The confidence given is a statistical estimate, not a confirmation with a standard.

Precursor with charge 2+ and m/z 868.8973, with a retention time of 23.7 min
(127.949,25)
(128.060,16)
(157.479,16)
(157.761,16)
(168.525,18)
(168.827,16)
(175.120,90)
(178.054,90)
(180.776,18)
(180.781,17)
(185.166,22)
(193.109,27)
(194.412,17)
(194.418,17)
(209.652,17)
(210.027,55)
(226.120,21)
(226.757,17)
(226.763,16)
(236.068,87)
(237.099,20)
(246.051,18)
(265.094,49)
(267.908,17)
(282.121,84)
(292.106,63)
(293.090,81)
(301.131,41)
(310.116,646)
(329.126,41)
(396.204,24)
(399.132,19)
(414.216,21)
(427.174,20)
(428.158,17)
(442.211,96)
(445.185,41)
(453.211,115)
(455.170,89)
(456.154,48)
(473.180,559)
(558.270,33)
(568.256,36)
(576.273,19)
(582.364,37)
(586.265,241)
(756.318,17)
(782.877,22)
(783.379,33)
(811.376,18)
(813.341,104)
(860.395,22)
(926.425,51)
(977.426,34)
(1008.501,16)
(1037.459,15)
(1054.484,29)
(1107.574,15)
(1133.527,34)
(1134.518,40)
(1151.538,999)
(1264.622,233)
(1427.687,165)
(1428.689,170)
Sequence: [Carbamidomethyl]-DHYLPQLGTSDYDR (0.75) or DH[Carbamidomethyl]YLPQLGTSDYDR (0.10) or D[Carbamidomethyl]HYLPQLGTSDYDR (0.05)
Protein: S-layer protein (KsCSTR_09970, A0A6G7GLF5)
Residues: 43-56
Protein's organism: Kuenenia stuttgartiensis
Precursor neutral mass: 1735.780 Da
Matched peaks (best match):
* 175.120 = y1+
* 226.120 = int PQ
* 282.121 = a2+
* 292.106 = b2-H2O+
* 301.131 = int HY
* 310.116 = b2+
* 414.216 = int HYL
* 445.185 = a3+
* 453.211 = y3+
* 455.170 = b3-H2O+
* 473.180 = b3+
* 558.270 = a4+
* 568.256 = b4-H2O+
* 576.273 = y10++
* 586.265 = b4+
* 756.318 = y6+
* 782.877 = y13++
* 783.379 = a6+
* 811.376 = b6+
* 813.341 = y7+
* 860.395 = parent-NH3++
* 926.425 = y8+
* 1037.459 = y9-NH3+
* 1054.484 = y9+
* 1133.527 = y10-H2O+
* 1134.518 = y10-NH3+
* 1151.538 = y10+
* 1264.622 = y11+
* 1427.687 = y12+
* 1428.689 = y12+ 13C

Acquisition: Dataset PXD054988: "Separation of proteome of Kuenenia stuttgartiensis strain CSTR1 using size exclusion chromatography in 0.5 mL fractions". Taxonomy: Candidatus Kuenenia stuttgartensis. Recorded for this sample: run type: fraction series; strain: CSTR1; material: cell extract; extract: size exclusion fraction F4 (0.5 mL); fraction: F4. Enzyme: trypsin. Tandem mass spectra were obtained on Orbitrap Fusion by means of HCD fragmentation.